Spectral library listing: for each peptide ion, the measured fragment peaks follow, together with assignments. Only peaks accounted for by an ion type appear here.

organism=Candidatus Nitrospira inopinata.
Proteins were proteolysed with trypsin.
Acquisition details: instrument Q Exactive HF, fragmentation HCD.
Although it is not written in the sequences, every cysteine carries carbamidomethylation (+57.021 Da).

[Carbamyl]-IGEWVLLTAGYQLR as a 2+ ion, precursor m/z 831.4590
129.103	35	a1
136.076	25	immonium Y
157.098	30	b1
159.092	33	immonium W
173.092	10	internal-TA
175.119	31	y1
187.072	14	internal-GE
214.119	34	b2
258.161	16	internal-WV-CO
286.156	9	internal-WV
288.204	9	y2
315.167	11	a3
343.162	83	b3
373.151	28	internal-GEW
399.238	8	y3-NH3
416.262	14	y3
472.218	10	internal-GEWV
501.245	16	a4
529.242	86	b4
579.326	17	y4
628.310	67	b5
636.348	64	y5
707.383	46	y6
741.395	14	b6
808.433	88	y7
921.517	70	y8
1034.601	100	y9
1133.668	41	y10
1319.748	24	y11
1505.818	10	y13
P(correct): 0.90

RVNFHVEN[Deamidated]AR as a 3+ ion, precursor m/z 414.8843
102.056	4	immonium E
110.072	98	immonium H
112.087	7	immonium R-NH3
120.081	100	immonium F
157.109	3	y1-H2O
158.093	7	y1-NH3
175.119	38	y1
229.130	5	y2-NH3
246.157	71	y2
327.678	26	b5++
361.183	11	y3
363.681	6	y6++
370.220	11	b3
377.213	4	b6++
441.732	3	b7++
472.214	3	y4-H2O
489.294	37	a4
490.226	22	y4
499.247	6	b8++
500.261	3	b4-NH3
517.290	43	b4
535.263	10	y9-NH3++
589.297	20	y5
626.353	5	a5
654.348	16	b5
P(correct): 0.99